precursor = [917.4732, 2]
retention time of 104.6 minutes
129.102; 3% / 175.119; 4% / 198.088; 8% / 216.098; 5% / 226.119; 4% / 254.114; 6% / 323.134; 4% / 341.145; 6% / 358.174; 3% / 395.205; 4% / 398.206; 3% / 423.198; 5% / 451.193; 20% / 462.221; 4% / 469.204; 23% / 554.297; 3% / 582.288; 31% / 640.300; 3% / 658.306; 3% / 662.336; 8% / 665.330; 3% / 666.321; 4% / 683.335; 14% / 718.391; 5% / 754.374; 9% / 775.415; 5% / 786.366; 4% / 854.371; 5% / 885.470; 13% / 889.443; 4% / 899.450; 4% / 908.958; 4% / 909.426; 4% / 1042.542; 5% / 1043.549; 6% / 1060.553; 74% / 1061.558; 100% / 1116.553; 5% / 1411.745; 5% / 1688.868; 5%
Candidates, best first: {"LGDHPVVGPVGM(ox)QELNR": "90%"}
PTMs: oxidation on M12
Molecular formula: C78H128N24O25S
Calculated mass: 1832.9203 Da
Precursor mass error: +6.3 ppm
Share of listed intensity explained: 12%
Backbone bonds with an ion: 4 of 16
Precursor neutral mass: 1832.932 Da
Order not shown by the fragments: L1-H4, P5-V7, P9-N16
Annotation: y(1) (175.119) | a(4) (395.205) | b(4) (423.198) | b(7) (718.391) | b(8) (775.415) | precursor-CH4SO 2+ (885.470) | precursor-NH3 2+ (908.958) | y(10) (1116.553) | y(13) (1411.745)

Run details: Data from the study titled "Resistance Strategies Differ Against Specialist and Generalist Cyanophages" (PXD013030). Sample conditions: organism: Synechococcus; treatment: cyanophage infection. Protein digestion was performed with trypsin. Acquisition: HCD on Q Exactive.